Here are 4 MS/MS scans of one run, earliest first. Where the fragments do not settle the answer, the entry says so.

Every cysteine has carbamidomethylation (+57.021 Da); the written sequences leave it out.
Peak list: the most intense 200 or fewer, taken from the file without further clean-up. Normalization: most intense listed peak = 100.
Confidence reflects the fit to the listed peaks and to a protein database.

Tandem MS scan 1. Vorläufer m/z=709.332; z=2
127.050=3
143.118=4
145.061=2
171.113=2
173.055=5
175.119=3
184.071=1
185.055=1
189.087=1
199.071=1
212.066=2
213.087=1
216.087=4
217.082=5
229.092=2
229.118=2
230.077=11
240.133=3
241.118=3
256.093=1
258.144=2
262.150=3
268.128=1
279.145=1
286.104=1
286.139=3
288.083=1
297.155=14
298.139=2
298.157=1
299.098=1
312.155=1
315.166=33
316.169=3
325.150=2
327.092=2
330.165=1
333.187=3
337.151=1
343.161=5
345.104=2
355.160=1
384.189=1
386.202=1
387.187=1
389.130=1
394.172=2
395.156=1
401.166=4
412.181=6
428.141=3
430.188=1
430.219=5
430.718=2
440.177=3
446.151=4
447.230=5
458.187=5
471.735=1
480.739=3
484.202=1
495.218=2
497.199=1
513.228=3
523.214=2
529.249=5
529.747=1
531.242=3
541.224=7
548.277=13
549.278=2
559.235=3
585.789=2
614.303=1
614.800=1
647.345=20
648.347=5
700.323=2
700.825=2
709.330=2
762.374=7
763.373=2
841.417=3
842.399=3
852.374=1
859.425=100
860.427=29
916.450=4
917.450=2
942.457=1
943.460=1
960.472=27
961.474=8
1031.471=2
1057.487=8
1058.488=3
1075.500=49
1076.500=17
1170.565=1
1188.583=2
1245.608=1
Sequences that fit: unassigned

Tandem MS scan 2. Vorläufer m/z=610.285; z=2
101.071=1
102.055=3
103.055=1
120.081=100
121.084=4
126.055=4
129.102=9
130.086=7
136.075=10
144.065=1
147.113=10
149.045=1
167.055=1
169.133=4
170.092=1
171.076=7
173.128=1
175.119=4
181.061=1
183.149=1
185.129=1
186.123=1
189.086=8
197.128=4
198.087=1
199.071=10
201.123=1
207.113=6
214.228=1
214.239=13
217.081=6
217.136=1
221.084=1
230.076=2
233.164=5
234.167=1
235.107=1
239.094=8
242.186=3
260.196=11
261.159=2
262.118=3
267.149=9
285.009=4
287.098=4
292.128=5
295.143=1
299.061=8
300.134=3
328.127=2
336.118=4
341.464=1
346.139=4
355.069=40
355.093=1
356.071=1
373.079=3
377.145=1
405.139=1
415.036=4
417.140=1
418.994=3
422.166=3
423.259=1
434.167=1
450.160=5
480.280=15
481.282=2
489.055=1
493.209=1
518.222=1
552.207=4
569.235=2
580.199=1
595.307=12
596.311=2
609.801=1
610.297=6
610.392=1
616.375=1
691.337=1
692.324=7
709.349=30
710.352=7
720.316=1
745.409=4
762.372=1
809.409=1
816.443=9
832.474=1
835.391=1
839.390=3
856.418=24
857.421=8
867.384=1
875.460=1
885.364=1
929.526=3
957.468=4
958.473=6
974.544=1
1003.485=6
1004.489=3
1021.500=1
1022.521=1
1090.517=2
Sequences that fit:
  ESFFNDGYLK, very strong
Elemental formula: C57H78N12O18; Calculated monoisotopic mass: 1218.5557 Da; Share of listed intensity explained: 62%; Bond coverage: 9 of 9; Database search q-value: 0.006
Assignments: 147.11 = y1 +K; 260.20 = y2 +L; 423.26 = y3 +Y; 480.28 = y4 +G; 595.31 = y5 +D; 709.35 = y6 +N; 856.42 = y7 +F; 1003.49 = y8 +F; 1090.52 = y9 +S; 217.08 = b2 +ES; 129.10 = y1-H2O; 130.09 = y1-NH3; 242.19 = y2-H2O; 691.34 = y6-H2O; 692.32 = y6-NH3; 839.39 = y7-NH3; 199.07 = b2-H2O; 346.14 = b3-H2O; 493.21 = b4-H2O; 102.06 = a1; 189.09 = a2; 207.11 = int(SF-CO); 230.08 = int(ND); 235.11 = int(SF); 262.12 = int(FN); 267.15 = int(FF-CO); 287.10 = int(NDG); 295.14 = int(FF); 336.12 = int(DGY); 377.15 = int(FND); 434.17 = int(FNDG); 450.16 = int(NDGY); 120.08 = F immonium; 136.08 = Y immonium; 121.08 = F immonium+i; 481.28 = y4+i; 596.31 = y5+i; 710.35 = y6+i; 857.42 = y7+i; 1004.49 = y8+i

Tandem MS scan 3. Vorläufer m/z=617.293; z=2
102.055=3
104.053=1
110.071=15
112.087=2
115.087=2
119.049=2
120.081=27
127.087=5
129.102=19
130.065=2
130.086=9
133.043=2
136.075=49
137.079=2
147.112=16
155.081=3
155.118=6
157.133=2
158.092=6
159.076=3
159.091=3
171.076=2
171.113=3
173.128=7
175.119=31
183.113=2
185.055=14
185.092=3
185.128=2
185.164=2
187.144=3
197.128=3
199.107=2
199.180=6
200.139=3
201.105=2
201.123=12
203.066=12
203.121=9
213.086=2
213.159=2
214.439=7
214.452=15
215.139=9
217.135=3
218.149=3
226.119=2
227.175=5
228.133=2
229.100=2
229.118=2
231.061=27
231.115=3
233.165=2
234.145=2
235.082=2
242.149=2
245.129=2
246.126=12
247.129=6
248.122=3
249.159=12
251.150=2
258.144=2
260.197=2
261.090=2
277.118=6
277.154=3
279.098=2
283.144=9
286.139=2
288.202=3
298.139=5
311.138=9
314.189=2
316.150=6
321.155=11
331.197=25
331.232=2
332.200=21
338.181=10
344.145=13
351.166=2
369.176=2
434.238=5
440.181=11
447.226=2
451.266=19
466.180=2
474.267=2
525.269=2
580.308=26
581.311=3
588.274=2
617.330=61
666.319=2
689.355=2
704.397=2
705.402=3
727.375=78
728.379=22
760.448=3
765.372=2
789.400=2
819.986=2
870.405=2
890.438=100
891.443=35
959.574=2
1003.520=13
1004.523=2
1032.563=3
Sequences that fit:
  DDIYFEIYR, very strong
Elemental formula: C58H80N12O18; Calculated monoisotopic mass: 1232.5714 Da; Share of listed intensity explained: 58%; Bond coverage: 7 of 8; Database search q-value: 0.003
Assignments: 175.12 = y1 +R; 338.18 = y2 +Y; 451.27 = y3 +I; 580.31 = y4 +E; 727.38 = y5 +F; 890.44 = y6 +Y; 1003.52 = y7 +I; 231.06 = b2 +DD; 344.15 = b3 +I; 158.09 = y1-NH3; 321.16 = y2-NH3; 434.24 = y3-NH3; 203.07 = a2; 316.15 = a3; 201.12 = int(DI-CO); 229.12 = int(DI); 249.16 = int(IY-CO); 277.12 = int(FE); 277.15 = int(IY); 283.14 = int(YF-CO); 311.14 = int(YF); 440.18 = int(YFE); 102.06 = E immonium; 112.09 = R-NH3 immonium; 120.08 = F immonium; 136.08 = Y immonium; 137.08 = Y immonium+i; 581.31 = y4+i; 728.38 = y5+i; 891.44 = y6+i; 1004.52 = y7+i

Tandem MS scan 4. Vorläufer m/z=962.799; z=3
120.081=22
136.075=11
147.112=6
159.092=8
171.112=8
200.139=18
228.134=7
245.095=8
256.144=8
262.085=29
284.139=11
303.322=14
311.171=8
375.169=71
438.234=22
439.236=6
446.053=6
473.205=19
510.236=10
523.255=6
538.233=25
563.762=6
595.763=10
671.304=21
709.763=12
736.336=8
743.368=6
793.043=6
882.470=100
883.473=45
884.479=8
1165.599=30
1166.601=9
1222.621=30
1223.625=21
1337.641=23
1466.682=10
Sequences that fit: unidentified

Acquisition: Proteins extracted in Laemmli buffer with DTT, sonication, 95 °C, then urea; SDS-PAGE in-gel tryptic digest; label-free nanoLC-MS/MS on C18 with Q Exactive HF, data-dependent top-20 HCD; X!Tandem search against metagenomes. Experimental condition: organism: microbial mat metagenome (Epsilon- and Gammaproteobacteria); material: filamentous microbial biofilm; setting: shallow-water marine gas vent, about 3 m depth; extract: total protein, Laemmli buffer and urea, in-gel trypsin digest; method: label-free nanoLC-MS/MS, C18, Q Exactive HF, data-dependent acquisition. Protease for the digest: trypsin.